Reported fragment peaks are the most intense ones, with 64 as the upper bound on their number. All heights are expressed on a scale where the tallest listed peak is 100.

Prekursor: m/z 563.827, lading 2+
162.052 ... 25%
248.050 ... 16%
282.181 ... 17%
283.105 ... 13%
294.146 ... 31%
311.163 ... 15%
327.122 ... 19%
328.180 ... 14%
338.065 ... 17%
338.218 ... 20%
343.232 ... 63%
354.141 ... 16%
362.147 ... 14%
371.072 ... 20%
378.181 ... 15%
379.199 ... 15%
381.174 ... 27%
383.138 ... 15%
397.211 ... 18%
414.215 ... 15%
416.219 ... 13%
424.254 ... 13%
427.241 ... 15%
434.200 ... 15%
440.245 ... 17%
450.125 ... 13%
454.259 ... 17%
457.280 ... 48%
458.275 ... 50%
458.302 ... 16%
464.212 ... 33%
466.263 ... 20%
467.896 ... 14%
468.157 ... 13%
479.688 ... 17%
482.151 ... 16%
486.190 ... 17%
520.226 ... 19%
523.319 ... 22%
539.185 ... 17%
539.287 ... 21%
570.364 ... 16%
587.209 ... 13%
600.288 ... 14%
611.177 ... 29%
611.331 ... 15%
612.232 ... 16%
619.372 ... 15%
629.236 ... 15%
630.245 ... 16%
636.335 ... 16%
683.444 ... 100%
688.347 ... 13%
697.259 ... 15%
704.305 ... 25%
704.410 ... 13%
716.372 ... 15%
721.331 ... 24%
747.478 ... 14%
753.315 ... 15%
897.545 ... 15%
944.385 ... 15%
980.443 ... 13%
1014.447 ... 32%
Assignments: 343.232 [y3 +PVK] | 457.280 [y4 +N] | 570.364 [y5 +L] | 683.444 [y6 +L] | 440.245 [y4-NH3] | 539.287 [b5-H2O] | 424.254 [int LNPV]
Sequence: ETNVLLNPVK
Certainty: 90%
Chemical formula: C50H87N13O16
Monoisotopic mass: 1125.6394 Da
Share of listed intensity explained: 21%
Bonds covered: 4 of 9
Residues whose order the peaks leave open: E1-V4, P8-K10

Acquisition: Digested with trypsin. Source instrument: timsTOF Pro.